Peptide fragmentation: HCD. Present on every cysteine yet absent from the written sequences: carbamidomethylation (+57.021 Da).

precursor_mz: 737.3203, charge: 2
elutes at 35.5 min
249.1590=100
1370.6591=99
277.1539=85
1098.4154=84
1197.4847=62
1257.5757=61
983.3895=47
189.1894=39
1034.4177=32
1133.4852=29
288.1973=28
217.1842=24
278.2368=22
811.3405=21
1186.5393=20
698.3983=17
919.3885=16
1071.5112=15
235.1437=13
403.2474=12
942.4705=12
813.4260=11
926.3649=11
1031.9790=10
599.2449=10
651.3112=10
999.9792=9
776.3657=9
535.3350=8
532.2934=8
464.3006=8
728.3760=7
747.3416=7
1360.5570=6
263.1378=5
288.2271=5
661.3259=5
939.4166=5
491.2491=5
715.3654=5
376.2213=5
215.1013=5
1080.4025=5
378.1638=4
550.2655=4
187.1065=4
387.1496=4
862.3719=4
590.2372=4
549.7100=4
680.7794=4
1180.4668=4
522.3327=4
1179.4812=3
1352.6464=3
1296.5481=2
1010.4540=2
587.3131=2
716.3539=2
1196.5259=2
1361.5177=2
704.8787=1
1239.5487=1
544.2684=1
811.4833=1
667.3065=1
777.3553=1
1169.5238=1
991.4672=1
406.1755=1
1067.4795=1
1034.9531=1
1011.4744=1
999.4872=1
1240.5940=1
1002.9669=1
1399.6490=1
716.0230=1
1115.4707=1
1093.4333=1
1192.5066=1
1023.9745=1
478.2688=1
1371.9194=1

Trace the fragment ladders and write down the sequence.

The precursor is at m/z 737.3203, its charge is 2+, and its neutral mass is 1472.626 Da.

y ladder (C-terminus first), start = water + proton (19.018):
y? 550.2655: +531.2477 = a gap, left open
y? 651.3112: +101.0457 = T
y? 811.3405: +160.0293 = C(+57.02)
y? 926.3649: +115.0244 = D
y? 983.3895: +57.0246 = G
y? 1098.4154: +115.0259 = D
y? 1197.4847: +99.0693 = V
y? 1360.5570: +163.0723 = Y
Step from the final y ion to the whole peptide (MH+): 113.08 = L/I

Stepping through the b ions from the N-terminus, beginning from a proton (1.007):
b2 277.1539: +276.1466 = a gap that could be L/I + Y
b3 376.2213: +99.0674 = V
b4 491.2491: +115.0278 = D

These singly charged ions give only part of the sequence: LYVDGDCT<gap 531.2477>. L stands for leucine or isoleucine, which have the same mass.

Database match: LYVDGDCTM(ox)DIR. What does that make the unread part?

The gap of 531.2477 is M(ox)DIR, calculated 531.248.
The peptide's calculated mass is 1472.628 Da.

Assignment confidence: 99%
Peak labels: {"187.1065": "int. VD-CO", "215.1013": "int. VD", "235.1437": "int. YV-CO", "249.1590": "a2", "263.1378": "int. YV", "277.1539": "b2", "376.2213": "b3", "378.1638": "int. YVD", "387.1496": "int. VDGD", "406.1755": "y6(2+)", "491.2491": "b4", "549.7100": "y9(2+)", "550.2655": "y4", "587.3131": "y5-CH4SO", "590.2372": "y10-H2O(2+)", "599.2449": "y10(2+)", "651.3112": "y5", "680.7794": "y11(2+)", "747.3416": "y6-CH4SO", "811.3405": "y6", "862.3719": "y7-CH4SO", "919.3885": "y8-CH4SO", "926.3649": "y7", "983.3895": "y8", "1034.4177": "y9-CH4SO", "1080.4025": "y9-H2O", "1098.4154": "y9", "1133.4852": "y10-CH4SO", "1179.4812": "y10-H2O", "1180.4668": "y10-NH3", "1197.4847": "y10", "1296.5481": "y11-CH4SO", "1360.5570": "y11"}